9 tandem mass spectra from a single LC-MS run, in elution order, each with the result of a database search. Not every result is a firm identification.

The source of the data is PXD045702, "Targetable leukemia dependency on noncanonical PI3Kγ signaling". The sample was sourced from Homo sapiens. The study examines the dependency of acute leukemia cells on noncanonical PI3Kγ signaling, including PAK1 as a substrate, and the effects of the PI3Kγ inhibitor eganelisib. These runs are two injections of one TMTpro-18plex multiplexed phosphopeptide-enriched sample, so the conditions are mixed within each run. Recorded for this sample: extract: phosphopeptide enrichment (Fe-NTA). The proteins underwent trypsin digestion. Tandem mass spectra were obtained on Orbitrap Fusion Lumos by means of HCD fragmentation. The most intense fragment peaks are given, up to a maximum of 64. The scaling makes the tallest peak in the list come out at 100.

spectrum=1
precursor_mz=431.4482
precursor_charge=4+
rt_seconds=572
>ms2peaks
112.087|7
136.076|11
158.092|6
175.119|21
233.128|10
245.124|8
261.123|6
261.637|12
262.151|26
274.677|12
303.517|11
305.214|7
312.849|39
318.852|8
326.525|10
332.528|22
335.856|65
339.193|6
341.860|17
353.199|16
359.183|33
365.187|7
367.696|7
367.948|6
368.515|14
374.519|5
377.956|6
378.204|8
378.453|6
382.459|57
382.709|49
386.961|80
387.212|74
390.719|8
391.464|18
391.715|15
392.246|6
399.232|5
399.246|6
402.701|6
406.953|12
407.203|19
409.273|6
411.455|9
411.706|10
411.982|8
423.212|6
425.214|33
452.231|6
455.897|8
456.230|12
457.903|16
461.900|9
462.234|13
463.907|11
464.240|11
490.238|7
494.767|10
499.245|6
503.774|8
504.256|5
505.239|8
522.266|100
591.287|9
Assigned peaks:
175.119	y1 +R
262.151	y2 +S
425.214	y3 +Y
522.266	y4 +P
261.637	y4++
392.246	b1 +[TMTpro]-S
274.677	b2++ +R
158.092	y1-NH3
245.124	y2-NH3
407.203	y3-H2O
504.256	y4-H2O
505.239	y4-NH3
591.287	y5-H3PO4
390.719	b4-H3PO4++
406.953	precursor-H3PO4++++
112.087	R-NH3 immonium
136.076	Y immonium
305.214	cleaved tag
Likeliest peptide: [TMTpro]-SRYS[Phospho]RS[Phospho]PYSR (confidence 60%); alternatively [TMTpro]-S[Phospho]RYSRS[Phospho]PYSR (confidence 25%); alternatively [TMTpro]-SRY[Phospho]SRS[Phospho]PYSR (confidence 15%)
Too few site-determining ions to place the modification firmly.
Protein: Serine/arginine-rich splicing factor 8 (SRSF8, Q9BRL6)

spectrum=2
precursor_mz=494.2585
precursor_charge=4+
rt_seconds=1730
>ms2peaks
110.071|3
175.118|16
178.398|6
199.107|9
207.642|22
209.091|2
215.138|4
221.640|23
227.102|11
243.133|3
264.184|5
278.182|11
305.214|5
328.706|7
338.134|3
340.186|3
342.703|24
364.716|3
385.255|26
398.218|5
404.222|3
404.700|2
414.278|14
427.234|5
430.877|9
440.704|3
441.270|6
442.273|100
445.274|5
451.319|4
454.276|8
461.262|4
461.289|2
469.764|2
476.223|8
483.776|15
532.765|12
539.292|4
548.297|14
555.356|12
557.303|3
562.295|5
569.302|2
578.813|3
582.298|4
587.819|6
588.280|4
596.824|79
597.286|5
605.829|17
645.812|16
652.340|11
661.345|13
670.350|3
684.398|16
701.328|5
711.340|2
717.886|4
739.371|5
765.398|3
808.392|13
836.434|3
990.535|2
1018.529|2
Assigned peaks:
175.118	y1 +R
385.255	y3 +PI
440.704	y7++
476.223	y8++ +A
532.765	y9++ +L
597.286	y10++ +E
645.812	y11++ +P
430.877	y11+++
442.273	b1 +[TMTpro]-H
221.640	b1++
555.356	b2 +I
278.182	b2++
684.398	b3 +E
342.703	b3++
454.276	y4-H3PO4
569.302	y5-H3PO4
427.234	y8-H3PO4++
483.776	y9-H3PO4++
548.297	y10-H3PO4++
588.280	y10-H2O++
596.824	y11-H3PO4++
661.345	y12-H3PO4++
701.328	y12-H2O++
717.886	y13-H3PO4++
414.278	a1
469.764	precursor-H3PO4++++
199.107	internal EP-CO
209.091	internal EP-H2O
215.138	internal IE-CO
227.102	internal EP
243.133	internal IE
340.186	internal IEP
110.071	H immonium
305.214	cleaved tag
Likeliest peptide: [TMTpro]-HIEPELAGRDS[Phospho]PIR (confidence 99%)
Cleavages seen: 9 of 13; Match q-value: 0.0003; Protein: Vacuolar fusion protein CCZ1 homolog (CCZ1, P86791)

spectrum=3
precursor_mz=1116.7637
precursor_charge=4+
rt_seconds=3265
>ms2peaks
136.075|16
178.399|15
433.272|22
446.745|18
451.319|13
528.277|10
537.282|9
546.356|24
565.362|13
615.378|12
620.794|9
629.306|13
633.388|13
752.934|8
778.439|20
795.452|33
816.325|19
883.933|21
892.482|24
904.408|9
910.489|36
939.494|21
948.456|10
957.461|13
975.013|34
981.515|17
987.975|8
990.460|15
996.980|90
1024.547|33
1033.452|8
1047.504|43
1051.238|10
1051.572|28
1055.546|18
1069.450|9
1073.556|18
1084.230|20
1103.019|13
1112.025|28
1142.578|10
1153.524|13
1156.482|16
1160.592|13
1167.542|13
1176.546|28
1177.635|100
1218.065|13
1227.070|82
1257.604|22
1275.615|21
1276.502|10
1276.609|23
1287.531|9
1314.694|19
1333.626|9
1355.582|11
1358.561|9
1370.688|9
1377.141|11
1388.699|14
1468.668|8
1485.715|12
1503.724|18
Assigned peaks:
451.319	y1 +K[TMTpro]
565.362	y2 +N
795.452	y4 +TE
981.515	y6 +AD
1177.635	y8 +PV
1314.694	y9 +H
883.933	y13++
948.456	y14++ +E
996.980	y15++ +P
1047.504	y16++ +T
1112.025	y17++ +E
1176.546	y18++ +E
1227.070	y19++ +T
1276.609	y20++ +V
1333.626	y21++ +N
1377.141	y22++ +S
433.272	b1 +[TMTpro]-Q
546.356	b2 +I
990.460	b5 +S[Phospho]YN
1153.524	b6 +Y
1355.582	b8 +SD
1468.668	b9 +L
987.975	y15-H2O++
1103.019	y17-H2O++
1167.542	y18-H2O++
1218.065	y19-H2O++
615.378	b3-H3PO4
778.439	b4-H3PO4
892.482	b5-H3PO4
1055.546	b6-H3PO4
1142.578	b7-H3PO4
1257.604	b8-H3PO4
1370.688	b9-H3PO4
1485.715	b10-H3PO4
136.075	Y immonium
Likeliest peptide: [TMTpro]-QIS[Phospho]YNYSDLDQSNVTEETPEGEEHHPVADTENK[TMTpro] (confidence 99%)
Cleavages seen: 22 of 32; Protein: SERPINE1 mRNA-binding protein 1 (SERBP1, Q8NC51)

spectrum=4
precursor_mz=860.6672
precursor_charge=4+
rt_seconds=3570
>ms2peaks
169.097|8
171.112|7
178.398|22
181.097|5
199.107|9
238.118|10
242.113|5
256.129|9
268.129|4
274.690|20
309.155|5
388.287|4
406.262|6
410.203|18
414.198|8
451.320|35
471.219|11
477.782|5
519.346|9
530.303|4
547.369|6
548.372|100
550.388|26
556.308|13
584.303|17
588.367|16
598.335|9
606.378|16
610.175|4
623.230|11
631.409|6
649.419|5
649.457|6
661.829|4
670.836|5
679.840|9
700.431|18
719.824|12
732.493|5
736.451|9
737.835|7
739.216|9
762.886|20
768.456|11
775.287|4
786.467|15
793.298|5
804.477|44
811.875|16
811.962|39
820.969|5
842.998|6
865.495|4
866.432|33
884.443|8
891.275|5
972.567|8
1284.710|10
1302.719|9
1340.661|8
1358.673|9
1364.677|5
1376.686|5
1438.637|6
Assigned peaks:
451.320	y1 +K[TMTpro]
548.372	y2 +P
274.690	y2++
649.419	y3 +T
736.451	y4 +S
865.495	y5 +E
737.835	y10++
406.262	b1 +[TMTpro]-T
519.346	b2 +L
606.378	b3 +S
804.477	b5 +PT
972.567	b7 +PA
1302.719	b11
631.409	y3-H2O
1376.686	y10-H3PO4
588.367	b3-H2O
786.467	b5-H2O
1284.710	b11-H2O
169.097	internal PA
171.112	internal GI
181.097	internal PT-H2O
199.107	internal PT
238.118	internal PAS-H2O
256.129	internal PAS
610.175	internal PTS[Phospho]DE
739.216	internal PTS[Phospho]DEE
Likeliest peptide: [TMTpro]-TLSPTPASATAPTS[Phospho]QGIPTS[Phospho]DEESTPK[TMTpro] (confidence 25%); alternatively [TMTpro]-TLSPTPASATAPTS[Phospho]QGIPT[Phospho]SDEESTPK[TMTpro] (confidence 15%); alternatively [TMTpro]-TLSPTPASATAPT[Phospho]SQGIPTS[Phospho]DEESTPK[TMTpro] (confidence 10%); alternatively [TMTpro]-TLSPTPASAT[Phospho]APTSQGIPTS[Phospho]DEESTPK[TMTpro] (confidence 10%)
Too few site-determining ions to place the modification firmly.

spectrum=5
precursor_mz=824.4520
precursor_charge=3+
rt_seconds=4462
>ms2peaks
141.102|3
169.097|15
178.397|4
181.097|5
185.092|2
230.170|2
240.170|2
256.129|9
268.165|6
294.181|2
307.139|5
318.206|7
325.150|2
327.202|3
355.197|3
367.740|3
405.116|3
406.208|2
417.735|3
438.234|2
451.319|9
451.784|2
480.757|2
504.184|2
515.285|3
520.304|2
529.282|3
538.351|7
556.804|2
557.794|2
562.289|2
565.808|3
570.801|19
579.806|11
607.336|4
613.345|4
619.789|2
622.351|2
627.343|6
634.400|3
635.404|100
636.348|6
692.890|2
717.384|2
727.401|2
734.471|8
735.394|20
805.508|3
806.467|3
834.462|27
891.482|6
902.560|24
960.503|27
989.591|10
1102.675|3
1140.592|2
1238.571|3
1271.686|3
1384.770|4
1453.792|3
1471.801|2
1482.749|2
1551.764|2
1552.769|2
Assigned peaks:
451.319	y1 +K[TMTpro]
538.351	y2 +S
635.404	y3 +P
318.206	y3++
734.471	y4 +V
367.740	y4++
805.508	y5 +A
902.560	y6 +P
451.784	y6++
989.591	y7 +S
1102.675	y8 +L
520.304	b3 +[TMTpro]-GGT
607.336	b4 +S
735.394	b5 +Q
834.462	b6 +V
891.482	b7 +G
1482.749	b12
717.384	b5-H2O
960.503	b8-H3PO4
1238.571	b10-H2O
1271.686	b11-H3PO4
1384.770	b12-H3PO4
1471.801	b13-H3PO4
1551.764	b13-H2O
806.467	a6
141.102	internal PA-CO
169.097	internal PA
185.092	internal SP
256.129	internal SPA
268.165	internal PAV
355.197	internal SPAV
1552.769	b13-H2O 13C
Likeliest peptide: [TMTpro]-GGTSQVGS[Phospho]PTLLSPAVPSK[TMTpro] (confidence 99%)
Cleavages seen: 13 of 18; Protein: Structure-specific endonuclease subunit SLX4 (SLX4, Q8IY92)

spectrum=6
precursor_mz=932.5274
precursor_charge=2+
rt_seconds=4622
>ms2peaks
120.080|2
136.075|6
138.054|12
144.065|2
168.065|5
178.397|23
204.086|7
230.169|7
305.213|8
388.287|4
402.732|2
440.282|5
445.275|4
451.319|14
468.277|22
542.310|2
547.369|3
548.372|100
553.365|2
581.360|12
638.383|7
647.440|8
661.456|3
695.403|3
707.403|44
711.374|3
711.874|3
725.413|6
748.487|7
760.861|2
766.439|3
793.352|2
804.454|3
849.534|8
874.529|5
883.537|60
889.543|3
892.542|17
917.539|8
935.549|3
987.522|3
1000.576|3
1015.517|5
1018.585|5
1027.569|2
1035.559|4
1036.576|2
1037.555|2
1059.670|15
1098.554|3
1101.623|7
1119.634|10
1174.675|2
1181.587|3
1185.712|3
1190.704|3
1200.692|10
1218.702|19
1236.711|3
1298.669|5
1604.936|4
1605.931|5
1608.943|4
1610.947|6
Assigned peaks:
451.319	y1 +K[TMTpro]
548.372	y2 +P
647.440	y3 +V
748.487	y4 +T
849.534	y5 +T
1059.670	y7 +PI
468.277	b1 +[TMTpro]-Y
581.360	b2 +L
638.383	b3 +G
1015.517	b6 +S[Phospho]PI
1185.712	y9-H3PO4
707.403	b4-H3PO4
804.454	b5-H3PO4
917.539	b6-H3PO4
1018.585	b7-H3PO4
1098.554	b7-H2O
1119.634	b8-H3PO4
1218.702	b9-H3PO4
1298.669	b9-H2O
440.282	a1
553.365	a2
987.522	a6
883.537	precursor-H3PO4++
136.075	Y immonium
305.213	cleaved tag
Likeliest peptide: [TMTpro]-YLGS[Phospho]PITTVPK[TMTpro] (confidence 99%)
Cleavages seen: 9 of 10; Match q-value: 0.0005; Protein: M-phase inducer phosphatase 3 (CDC25C, P30307)

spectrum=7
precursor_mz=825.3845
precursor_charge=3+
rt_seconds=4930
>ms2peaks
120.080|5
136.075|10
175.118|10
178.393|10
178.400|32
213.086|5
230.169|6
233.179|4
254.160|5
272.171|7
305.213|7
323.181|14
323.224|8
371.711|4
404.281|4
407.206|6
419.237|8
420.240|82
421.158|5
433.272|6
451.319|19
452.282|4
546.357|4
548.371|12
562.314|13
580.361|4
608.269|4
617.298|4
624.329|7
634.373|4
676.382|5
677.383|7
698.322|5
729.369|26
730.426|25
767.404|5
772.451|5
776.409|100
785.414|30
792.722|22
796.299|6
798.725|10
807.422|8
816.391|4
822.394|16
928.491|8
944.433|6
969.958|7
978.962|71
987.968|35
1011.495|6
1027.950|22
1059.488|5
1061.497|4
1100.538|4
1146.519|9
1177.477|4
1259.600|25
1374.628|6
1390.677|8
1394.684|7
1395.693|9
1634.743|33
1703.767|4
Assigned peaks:
175.118	y1 +R
272.171	y2 +P
419.237	y3 +F
729.369	y5 +YF
1059.488	y8 +NTD
1146.519	y9 +S
1259.600	y10 +I
1374.628	y11 +D
1634.743	y13 +PY
1027.950	y16++ +PRS[Phospho]
420.240	b1 +[TMTpro]-D
608.269	b7++
254.160	y2-H2O
1703.767	y14-H3PO4
978.962	y16-H3PO4++
371.711	b4-H3PO4++
792.722	precursor-H3PO4+++
421.158	internal PRS[Phospho]
796.299	internal PRS[Phospho]PYD
120.080	F immonium
136.075	Y immonium
305.213	cleaved tag
Likeliest peptide: [TMTpro]-DPRS[Phospho]PYDISNTDYFFPR (confidence 99%)
Cleavages seen: 10 of 16; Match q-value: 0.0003; Protein: Interleukin-6 receptor subunit alpha (IL6R, P08887)

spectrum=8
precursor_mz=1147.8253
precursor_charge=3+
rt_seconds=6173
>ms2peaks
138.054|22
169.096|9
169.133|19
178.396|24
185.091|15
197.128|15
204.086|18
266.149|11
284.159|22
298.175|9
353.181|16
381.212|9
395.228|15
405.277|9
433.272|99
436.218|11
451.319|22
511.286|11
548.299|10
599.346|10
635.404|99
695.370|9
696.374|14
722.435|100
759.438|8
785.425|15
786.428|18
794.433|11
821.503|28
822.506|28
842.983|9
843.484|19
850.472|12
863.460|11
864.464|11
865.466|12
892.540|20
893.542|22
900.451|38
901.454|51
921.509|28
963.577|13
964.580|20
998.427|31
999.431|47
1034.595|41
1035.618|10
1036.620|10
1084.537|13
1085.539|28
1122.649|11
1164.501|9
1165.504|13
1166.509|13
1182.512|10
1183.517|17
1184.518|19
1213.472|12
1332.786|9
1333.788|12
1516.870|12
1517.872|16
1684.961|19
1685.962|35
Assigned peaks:
1213.472	y10
548.299	b3-H3PO4
Likeliest peptide: [TMTpro]-SSS[Phospho]PPSLLDQLQMGC[Carbamidomethyl]DGASC[Carbamidomethyl]GSLNMEC[Carbamidomethyl]R (confidence 40%); alternatively [TMTpro]-SS[Phospho]SPPSLLDQLQMGC[Carbamidomethyl]DGASC[Carbamidomethyl]GSLNMEC[Carbamidomethyl]R (confidence 5%); alternatively [TMTpro]-SSSPPS[Phospho]LLDQLQMGC[Carbamidomethyl]DGASC[Carbamidomethyl]GSLNMEC[Carbamidomethyl]R (confidence 5%)
Too few site-determining ions to place the modification firmly.

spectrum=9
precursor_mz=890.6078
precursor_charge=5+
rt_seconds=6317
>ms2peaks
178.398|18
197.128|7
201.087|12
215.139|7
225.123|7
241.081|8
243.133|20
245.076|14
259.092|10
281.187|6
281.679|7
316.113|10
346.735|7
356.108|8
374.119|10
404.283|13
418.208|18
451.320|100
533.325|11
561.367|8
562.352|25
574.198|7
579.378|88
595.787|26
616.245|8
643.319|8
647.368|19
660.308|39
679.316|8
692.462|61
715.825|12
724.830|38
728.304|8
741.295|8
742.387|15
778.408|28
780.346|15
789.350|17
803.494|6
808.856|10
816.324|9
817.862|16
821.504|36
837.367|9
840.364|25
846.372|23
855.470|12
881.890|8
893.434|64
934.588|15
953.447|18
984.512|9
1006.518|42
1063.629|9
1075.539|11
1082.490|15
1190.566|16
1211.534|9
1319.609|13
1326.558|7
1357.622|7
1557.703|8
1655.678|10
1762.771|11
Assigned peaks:
451.320	y1 +K[TMTpro]
579.378	y2 +Q
692.462	y3 +L
346.735	y3++
821.504	y4 +E
934.588	y5 +L
1063.629	y6 +E
404.283	b1 +[TMTpro]-V
533.325	b2 +E
647.368	b3 +N
778.408	b4 +M
893.434	b5 +D
1006.518	b6 +I
561.367	y2-H2O
562.352	y2-NH3
281.679	y2-NH3++
803.494	y4-H2O
1075.539	b7-H3PO4
1190.566	b8-H3PO4
1319.609	b9-H3PO4
1762.771	b14-H3PO4
201.087	internal EA
215.139	internal LE-CO
225.123	internal LE-H2O
241.081	internal EE-H2O
243.133	internal LE
245.076	internal DE
259.092	internal EE
316.113	internal EEG
356.108	internal DEE-H2O
374.119	internal DEE
Likeliest peptide: [TMTpro]-VENMDIS[Phospho]DEEEGGAPPPGS[Phospho]PQVLEEDEAELELQK[TMTpro] (confidence 90%)
Cleavages seen: 12 of 33; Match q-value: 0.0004; Protein: U4/U6.U5 tri-snRNP-associated protein 1 (SART1, O43290)